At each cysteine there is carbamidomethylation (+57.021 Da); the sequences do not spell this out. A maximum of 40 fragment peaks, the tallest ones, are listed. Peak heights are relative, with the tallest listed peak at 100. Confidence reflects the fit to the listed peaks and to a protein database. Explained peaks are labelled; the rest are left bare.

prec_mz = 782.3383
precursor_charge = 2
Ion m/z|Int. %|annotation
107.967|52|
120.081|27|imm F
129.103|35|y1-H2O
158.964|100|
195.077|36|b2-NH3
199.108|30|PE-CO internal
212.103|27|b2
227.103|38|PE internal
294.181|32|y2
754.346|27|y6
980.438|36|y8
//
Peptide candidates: {"NPEENPEAMEEFK": "90%"}
Bond coverage: 4 of 12; Organism: Rattus norvegicus; Order not fixed by the main ion series: N1-P2, E3-N5, P6-E7, A8-E11, F12-K13

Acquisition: Taxonomy: Rattus norvegicus. The proteins underwent trypsin digestion.